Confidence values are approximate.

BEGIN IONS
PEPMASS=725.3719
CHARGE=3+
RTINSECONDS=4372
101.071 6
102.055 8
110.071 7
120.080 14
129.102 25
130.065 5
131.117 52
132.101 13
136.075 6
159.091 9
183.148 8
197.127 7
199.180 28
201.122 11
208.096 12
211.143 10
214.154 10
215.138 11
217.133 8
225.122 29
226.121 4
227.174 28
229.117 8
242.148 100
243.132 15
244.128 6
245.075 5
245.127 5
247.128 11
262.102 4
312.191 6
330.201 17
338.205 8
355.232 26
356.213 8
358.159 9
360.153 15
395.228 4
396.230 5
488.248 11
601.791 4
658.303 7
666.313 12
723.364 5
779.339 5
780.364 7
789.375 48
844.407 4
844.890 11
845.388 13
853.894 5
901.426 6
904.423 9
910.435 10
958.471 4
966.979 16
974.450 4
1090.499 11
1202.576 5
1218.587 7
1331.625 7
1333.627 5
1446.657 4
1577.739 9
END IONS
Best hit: LQLLEPFDKWDGKDLEDL (high, 99%)
Molecular formula: C100H152N22O32
Monoisotopic mass: 2173.0943 Da
Precursor mass error: -0.2 ppm
Intensity explained: 71%
Cleavages seen: 10 of 17
Protein match: Aconitate hydratase, mitochondrial (ACO2, Q99798)
Species: Homo sapiens
Observed mass: 2173.094 Da
Order not fixed by the main ion series: L1-Q2, P6-F7, D11-E16
What each peak is:
mz,ion
101.071,imm Q
102.055,imm E
120.080,imm F
132.101,y1
159.091,imm W
199.180,int(LL-CO)
214.154,a2
215.138,int(LE-CO)
217.133,int(PF-CO)
225.122,b2-NH3
227.174,int(LL)
229.117,y2-H2O
242.148,b2
243.132,int(LE)
244.128,int(DK)
245.075,int(ED)
245.127,int(PF)
247.128,y2
338.205,b3-NH3
355.232,b3
356.213,int(LLE)
358.159,y3-H2O
360.153,int(PFD)
488.248,int(PFDK)
658.303,y11-H2O^2
780.364,y13-H2O^2
789.375,y13^2
844.890,y14-H2O^2
845.388,y14-NH3^2
853.894,y14^2
901.426,y15-H2O^2
904.423,y8
910.435,y15^2
958.471,y16-NH3^2
966.979,y16^2
1090.499,y9
1218.587,y10
1333.627,y11
1577.739,y13

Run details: The sample originates from Homo sapiens. Sample details: material: ejaculated spermatozoa. The spectra were recorded with HCD fragmentation.